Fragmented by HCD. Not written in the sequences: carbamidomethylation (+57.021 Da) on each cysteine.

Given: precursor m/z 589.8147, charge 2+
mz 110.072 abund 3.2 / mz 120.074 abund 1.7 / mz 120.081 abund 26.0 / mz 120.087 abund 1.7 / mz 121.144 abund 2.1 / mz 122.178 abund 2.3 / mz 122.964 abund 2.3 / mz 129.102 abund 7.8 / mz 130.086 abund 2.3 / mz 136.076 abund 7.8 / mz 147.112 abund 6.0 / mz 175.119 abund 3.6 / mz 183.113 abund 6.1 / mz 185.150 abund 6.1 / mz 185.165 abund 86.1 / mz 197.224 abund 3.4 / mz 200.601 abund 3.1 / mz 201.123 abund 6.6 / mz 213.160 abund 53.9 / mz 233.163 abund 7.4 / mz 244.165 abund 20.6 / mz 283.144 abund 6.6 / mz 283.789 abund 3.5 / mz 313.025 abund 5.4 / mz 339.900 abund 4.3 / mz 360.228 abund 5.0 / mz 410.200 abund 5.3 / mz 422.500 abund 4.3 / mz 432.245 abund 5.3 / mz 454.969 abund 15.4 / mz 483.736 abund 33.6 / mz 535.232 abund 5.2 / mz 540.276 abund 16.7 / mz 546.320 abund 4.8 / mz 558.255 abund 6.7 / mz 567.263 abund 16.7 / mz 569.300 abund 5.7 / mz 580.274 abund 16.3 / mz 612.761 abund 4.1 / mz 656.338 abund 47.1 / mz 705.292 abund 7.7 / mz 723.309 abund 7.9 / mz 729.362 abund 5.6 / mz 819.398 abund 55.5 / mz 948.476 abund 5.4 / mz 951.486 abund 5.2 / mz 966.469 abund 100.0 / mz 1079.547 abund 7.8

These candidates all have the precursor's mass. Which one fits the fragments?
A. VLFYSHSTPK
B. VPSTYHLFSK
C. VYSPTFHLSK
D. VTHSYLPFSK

Choice A, VLFYSHSTPK.

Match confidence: near certain
Assigned peaks: 110.072 (immonium H) | 120.081 (immonium F) | 129.102 (y1-H2O) | 130.086 (y1-NH3) | 136.076 (immonium Y) | 147.112 (y1) | 185.165 (a2) | 213.160 (b2) | 244.165 (y2) | 360.228 (b3) | 410.200 (y7^2) | 432.245 (y4) | 483.736 (y8^2) | 535.232 (int(FYSH)) | 540.276 (y9^2) | 569.300 (y5) | 656.338 (y6) | 729.362 (b6-H2O) | 819.398 (y7) | 966.469 (y8) | 1079.547 (y9)